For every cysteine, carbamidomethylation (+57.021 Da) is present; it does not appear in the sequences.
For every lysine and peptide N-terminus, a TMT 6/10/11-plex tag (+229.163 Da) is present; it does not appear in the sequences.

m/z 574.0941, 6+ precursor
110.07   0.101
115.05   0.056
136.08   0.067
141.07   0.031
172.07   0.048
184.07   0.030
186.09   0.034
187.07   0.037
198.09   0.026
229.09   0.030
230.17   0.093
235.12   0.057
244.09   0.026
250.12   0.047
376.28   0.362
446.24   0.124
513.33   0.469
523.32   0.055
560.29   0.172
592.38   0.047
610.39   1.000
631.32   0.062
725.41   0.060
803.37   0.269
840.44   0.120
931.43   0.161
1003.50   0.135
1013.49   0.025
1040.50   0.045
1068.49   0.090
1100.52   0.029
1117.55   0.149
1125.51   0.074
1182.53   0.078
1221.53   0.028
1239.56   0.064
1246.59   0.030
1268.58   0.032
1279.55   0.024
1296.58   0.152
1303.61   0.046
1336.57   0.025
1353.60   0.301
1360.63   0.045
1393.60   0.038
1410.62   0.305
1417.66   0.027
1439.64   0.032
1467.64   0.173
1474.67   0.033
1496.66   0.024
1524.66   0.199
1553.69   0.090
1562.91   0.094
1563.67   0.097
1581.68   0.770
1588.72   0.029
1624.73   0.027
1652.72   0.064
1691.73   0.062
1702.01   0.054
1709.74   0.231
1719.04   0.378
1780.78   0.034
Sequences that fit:
  TDNAGDQHGGGGGGGGGAGAAGGGGGGENYDDPHK 0.99
Mass error: -0.1 ppm | Matched intensity: 90% | Bonds covered: 31 of 34 | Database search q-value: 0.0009 | Protein match: Heterogeneous nuclear ribonucleoprotein L (HNRNPL, P14866) | Position in protein: 63-97 | Organism: Homo sapiens
What each peak is: {"immonium H": 110.07, "int GG": 115.05, "immonium Y": 136.08, "int GGG": 172.07, "int NA": 186.09, "int GE": 187.07, "int GGGG": 229.09, "cleaved tag": 230.17, "int PH": 235.12, "int DQ": 244.09, "y1": 376.28, "b2": 446.24, "y2": 513.33, "b3": 560.29, "y3-H2O": 592.38, "y3": 610.39, "b4": 631.32, "y4": 725.41, "b6": 803.37, "y5": 840.44, "b7": 931.43, "y6": 1003.50, "a8": 1040.50, "b8": 1068.49, "y7-NH3": 1100.52, "y7": 1117.55, "b9": 1125.51, "b10": 1182.53, "b11": 1239.56, "y8": 1246.59, "a12": 1268.58, "b12-NH3": 1279.55, "b12": 1296.58, "y9": 1303.61, "b13-NH3": 1336.57, "b13": 1353.60, "y10": 1360.63, "b14-NH3": 1393.60, "b14": 1410.62, "y11": 1417.66, "a15": 1439.64, "b15": 1467.64, "y12": 1474.67, "a16": 1496.66, "b16": 1524.66, "a17": 1553.69, "b17-H2O": 1563.67, "b17": 1581.68, "y14": 1588.72, "a18": 1624.73, "b18": 1652.72, "b19-H2O": 1691.73, "b19": 1709.74, "b20": 1780.78}

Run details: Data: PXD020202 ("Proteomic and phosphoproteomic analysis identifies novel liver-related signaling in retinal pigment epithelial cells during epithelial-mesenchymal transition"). Sample organism: Homo sapiens. Conditions of this sample: strain: hiPSC-derived retinal pigment epithelium (from IMR-90 fibroblast iPSCs); material: cells. The digest was prepared with trypsin. The peptides were measured on Q Exactive. Note that fragments of known charge are reported as if singly charged.